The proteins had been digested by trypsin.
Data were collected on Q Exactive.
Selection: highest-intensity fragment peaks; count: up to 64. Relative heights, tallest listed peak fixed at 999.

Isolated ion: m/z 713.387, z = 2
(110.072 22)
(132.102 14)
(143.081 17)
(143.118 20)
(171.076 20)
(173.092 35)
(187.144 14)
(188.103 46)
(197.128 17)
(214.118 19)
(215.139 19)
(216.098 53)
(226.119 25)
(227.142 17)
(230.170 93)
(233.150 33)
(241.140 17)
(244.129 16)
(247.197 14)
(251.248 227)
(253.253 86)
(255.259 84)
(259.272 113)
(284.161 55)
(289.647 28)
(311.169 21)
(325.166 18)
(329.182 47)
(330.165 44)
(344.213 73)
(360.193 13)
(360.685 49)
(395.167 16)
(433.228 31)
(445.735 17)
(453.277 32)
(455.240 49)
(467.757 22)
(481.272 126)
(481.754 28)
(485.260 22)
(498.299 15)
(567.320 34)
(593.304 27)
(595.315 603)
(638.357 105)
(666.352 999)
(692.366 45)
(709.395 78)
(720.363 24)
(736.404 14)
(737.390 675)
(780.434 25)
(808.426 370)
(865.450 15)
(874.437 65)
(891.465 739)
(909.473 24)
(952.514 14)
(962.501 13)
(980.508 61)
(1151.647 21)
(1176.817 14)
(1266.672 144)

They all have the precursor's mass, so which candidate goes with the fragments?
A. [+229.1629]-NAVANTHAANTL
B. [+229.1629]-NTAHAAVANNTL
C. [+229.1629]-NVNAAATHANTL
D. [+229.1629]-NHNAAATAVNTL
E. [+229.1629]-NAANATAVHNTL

[+229.1629]-NHNAAATAVNTL, candidate D. Per candidate, the matched b and y ions number 3 for A, 3 for B, 3 for C, 11 for D and 3 for E.

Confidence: 0.99
Explained peaks:
m/z 132.102: y1
m/z 233.150: y2
m/z 344.213: b1
m/z 481.272: b2
m/z 595.315: b3
m/z 666.352: b4
m/z 737.390: b5
m/z 808.426: b6
m/z 909.473: b7
m/z 455.240: b7 2+
m/z 980.508: b8
m/z 215.139: y2-H2O
m/z 329.182: y3-H2O
m/z 330.165: y3-NH3
m/z 720.363: b5-NH3
m/z 891.465: b7-H2O
m/z 962.501: b8-H2O
m/z 481.754: b8-H2O 2+
m/z 453.277: a2
m/z 567.320: a3
m/z 638.357: a4
m/z 709.395: a5
m/z 780.434: a6
m/z 952.514: a8
m/z 143.081: int(AA)
m/z 173.092: int(AT)
m/z 188.103: int(NT-CO)
m/z 214.118: int(VN)
m/z 216.098: int(NT)
m/z 226.119: int(AAT-H2O)
m/z 244.129: int(AAT)
m/z 110.072: imm H
m/z 230.170: tag ion